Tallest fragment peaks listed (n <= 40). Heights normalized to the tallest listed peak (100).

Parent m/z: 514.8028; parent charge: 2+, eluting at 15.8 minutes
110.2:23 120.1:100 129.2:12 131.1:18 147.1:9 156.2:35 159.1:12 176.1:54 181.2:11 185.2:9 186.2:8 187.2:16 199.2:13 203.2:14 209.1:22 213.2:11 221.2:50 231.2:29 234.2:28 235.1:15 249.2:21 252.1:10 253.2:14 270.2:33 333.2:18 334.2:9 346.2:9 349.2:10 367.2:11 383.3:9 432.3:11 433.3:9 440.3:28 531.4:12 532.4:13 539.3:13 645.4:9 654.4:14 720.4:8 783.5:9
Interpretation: EPGTIVVVSK
Match confidence: fairly high
Formula: C46H81N11O15
Theoretical neutral mass: 1027.5914 Da
Precursor mass error: -0.3 ppm
Bonds covered: 5 of 9
Protein match: GrpE protein homolog (LOC551769, A0A7M7GSS6)
Protein positions: 208-217
Taxon: Apis mellifera
Matched peaks: {"234.2": "y2", "209.1": "b2-H2O", "333.2": "y3", "199.2": "a2", "129.2": "y1-H2O", "531.4": "y5", "367.2": "b4-H2O", "432.3": "y4", "147.1": "y1"}

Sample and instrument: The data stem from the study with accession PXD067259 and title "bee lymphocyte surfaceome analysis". Sample origin: Apis mellifera. Experimental condition: material: hemocytes; extract: cell-surface tryptic shaving peptides. The proteins had been digested by trypsin. The instrument was Orbitrap Exploris 240, and the fragmentation method was HCD. The fragment scans are low resolution (about ±0.5 m/z).